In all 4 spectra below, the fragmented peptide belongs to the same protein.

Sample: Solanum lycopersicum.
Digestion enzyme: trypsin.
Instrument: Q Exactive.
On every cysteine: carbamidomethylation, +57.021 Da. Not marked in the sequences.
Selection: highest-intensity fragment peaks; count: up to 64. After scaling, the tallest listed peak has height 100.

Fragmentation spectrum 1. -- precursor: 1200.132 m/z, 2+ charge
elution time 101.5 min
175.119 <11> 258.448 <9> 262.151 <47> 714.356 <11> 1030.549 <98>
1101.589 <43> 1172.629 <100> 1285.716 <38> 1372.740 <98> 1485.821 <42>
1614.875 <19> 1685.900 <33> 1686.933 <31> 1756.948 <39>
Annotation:
175.119 → y1 +R
262.151 → y2 +S
1030.549 → y10
1101.589 → y11 +A
1172.629 → y12 +A
1285.716 → y13 +I
1372.740 → y14 +S
1485.821 → y15 +L
1614.875 → y16 +E
1685.900 → y17 +A
1756.948 → y18 +A
714.356 → b6
What it could be: {"WTVQQAAELSIAAPTIAASLDSR": "almost certain"}

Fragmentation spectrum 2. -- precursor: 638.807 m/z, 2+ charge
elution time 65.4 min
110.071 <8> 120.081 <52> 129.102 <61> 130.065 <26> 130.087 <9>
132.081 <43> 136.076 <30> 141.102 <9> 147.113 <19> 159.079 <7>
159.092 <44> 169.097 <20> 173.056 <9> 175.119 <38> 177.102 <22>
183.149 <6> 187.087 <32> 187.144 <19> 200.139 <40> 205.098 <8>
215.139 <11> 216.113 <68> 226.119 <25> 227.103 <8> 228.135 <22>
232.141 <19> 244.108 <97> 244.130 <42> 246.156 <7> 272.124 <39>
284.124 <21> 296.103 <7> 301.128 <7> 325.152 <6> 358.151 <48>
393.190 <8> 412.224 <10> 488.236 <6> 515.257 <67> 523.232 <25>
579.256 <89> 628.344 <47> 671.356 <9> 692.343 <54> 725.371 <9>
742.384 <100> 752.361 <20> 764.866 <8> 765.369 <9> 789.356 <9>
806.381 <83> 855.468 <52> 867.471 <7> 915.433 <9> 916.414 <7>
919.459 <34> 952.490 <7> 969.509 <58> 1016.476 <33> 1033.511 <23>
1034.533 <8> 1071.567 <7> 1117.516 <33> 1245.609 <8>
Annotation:
175.119 → y1 +R
246.156 → y2 +A
393.190 → y3 +M(ox)
579.256 → y5 +GE
692.343 → y6 +L
806.381 → y7 +N
919.459 → y8 +L
1033.511 → y9 +N
244.108 → b2 +GW
358.151 → b3 +N
515.257 → y5-CH4SO
628.344 → y6-CH4SO
742.384 → y7-CH4SO
789.356 → y7-NH3
855.468 → y8-CH4SO
969.509 → y9-CH4SO
1016.476 → y9-NH3
216.113 → a2
159.092 → Imm-W
What it could be: {"GWNLNLGEM(ox)AR": "almost certain"}

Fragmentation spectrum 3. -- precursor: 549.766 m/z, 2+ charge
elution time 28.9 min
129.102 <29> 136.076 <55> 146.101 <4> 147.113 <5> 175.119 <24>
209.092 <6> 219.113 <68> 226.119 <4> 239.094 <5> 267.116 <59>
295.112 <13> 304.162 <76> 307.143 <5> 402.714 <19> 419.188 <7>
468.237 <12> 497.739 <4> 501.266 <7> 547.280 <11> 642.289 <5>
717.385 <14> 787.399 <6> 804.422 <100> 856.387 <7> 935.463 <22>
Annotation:
175.119 → y1 +R
304.162 → y2 +E
419.188 → y3 +D
547.280 → y4 +K
717.385 → y6 +GL
804.422 → y7 +S
402.714 → y7²⁺
935.463 → y8 +M
468.237 → y8²⁺
295.112 → b2 +YM
787.399 → y7-NH3
267.116 → a2
136.076 → Imm-Y
What it could be: {"YMSGLKDER": "almost certain"}

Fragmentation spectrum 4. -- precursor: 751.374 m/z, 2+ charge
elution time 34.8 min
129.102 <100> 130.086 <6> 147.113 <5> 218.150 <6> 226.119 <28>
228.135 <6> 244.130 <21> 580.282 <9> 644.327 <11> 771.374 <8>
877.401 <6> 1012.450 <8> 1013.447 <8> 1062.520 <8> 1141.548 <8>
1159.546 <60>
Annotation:
147.113 → y1 +K
218.150 → y2 +A
771.374 → y6
1062.520 → y9 +GAY
1159.546 → y10 +P
580.282 → y10²⁺
644.327 → y11²⁺ +K
129.102 → y1-H2O
130.086 → y1-NH3
1141.548 → y10-H2O
226.119 → int(PGA)
244.130 → int(DK)
What it could be: {"VDKPGAYHTEWAK": "almost certain"}

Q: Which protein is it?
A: 6-phosphogluconate dehydrogenase, decarboxylating (LOC101263001, A0A3Q7JBP6).

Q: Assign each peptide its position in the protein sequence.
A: WTVQQAAELSIAAPTIAASLDSR (276-298), YMSGLKDER (299-307), GWNLNLGEMAR (369-379), VDKPGAYHTEWAK (477-489).

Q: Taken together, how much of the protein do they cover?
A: 11% of the sequence (56 out of 496 residues).